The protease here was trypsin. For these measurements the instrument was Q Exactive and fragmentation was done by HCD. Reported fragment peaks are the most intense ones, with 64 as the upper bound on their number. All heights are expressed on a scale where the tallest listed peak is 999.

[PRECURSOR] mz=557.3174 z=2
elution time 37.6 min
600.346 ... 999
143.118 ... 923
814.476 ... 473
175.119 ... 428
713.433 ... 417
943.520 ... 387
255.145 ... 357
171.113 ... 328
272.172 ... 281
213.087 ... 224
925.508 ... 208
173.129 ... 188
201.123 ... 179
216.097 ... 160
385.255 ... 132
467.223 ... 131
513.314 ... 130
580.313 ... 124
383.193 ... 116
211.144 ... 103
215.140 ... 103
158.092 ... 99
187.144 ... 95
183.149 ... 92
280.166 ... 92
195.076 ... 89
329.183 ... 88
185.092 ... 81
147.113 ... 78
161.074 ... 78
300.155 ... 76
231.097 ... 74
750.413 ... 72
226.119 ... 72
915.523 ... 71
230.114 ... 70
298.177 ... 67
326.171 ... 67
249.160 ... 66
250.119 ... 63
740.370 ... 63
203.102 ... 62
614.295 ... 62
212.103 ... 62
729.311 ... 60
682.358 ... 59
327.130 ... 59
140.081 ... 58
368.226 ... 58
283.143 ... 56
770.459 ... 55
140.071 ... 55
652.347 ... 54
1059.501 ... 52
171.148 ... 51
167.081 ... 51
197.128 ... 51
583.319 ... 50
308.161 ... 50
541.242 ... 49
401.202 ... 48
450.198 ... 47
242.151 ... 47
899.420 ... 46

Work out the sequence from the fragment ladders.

The precursor, m/z 557.3174 with charge state 2+, has neutral mass 1112.620 Da.

y series read C-terminus first; origin at water plus a proton (19.018):
y1 175.119: +156.101 = R
y2 272.172: +97.053 = P
y3 385.255: +113.083 = L/I
y4 513.314: +128.059 = Q
y5 600.346: +87.032 = S
y6 713.433: +113.087 = L/I
y7 814.476: +101.043 = T
y8 943.520: +129.044 = E
Subtract the last y ion from the whole peptide (MH+): 170.11 = a gap (could be A + V, or G + L/I, in either order)

b series | from N-terminus | start H+ (1.007):
b2 171.113: +170.106 = a gap (could be A + V, or G + L/I, in either order)
b3 300.155: +129.042 = E
b4 401.202: +101.047 = T

What the steps support is {170.106}ETLSQLPR; they leave the rest open. L is written for L/I.

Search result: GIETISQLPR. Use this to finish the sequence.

170.106 = GI (calculated 170.106)
Total: 1112.619 Da calculated, 1112.620 Da from the precursor.

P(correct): 90%
Next best: GIETLSQLPR [10%]
Annotated peaks (top candidate):
600.346 → y5
143.118 → a2
814.476 → y7
175.119 → y1
713.433 → y6
943.520 → y8
255.145 → y2-NH3
171.113 → b2
272.172 → y2
213.087 → ET-H2O internal
925.508 → y8-H2O
173.129 → IS-CO internal
201.123 → IS internal
216.097 → SQ internal
385.255 → y3
513.314 → y4
383.193 → b4-H2O
211.144 → LP internal
215.140 → TI internal
158.092 → y1-NH3
187.144 → TI-CO internal
183.149 → LP-CO internal
329.183 → ISQ internal
300.155 → b3
231.097 → ET internal
203.102 → ET-CO internal
368.226 → y3-NH3
197.128 → TI-H2O internal
401.202 → b4
242.151 → QL internal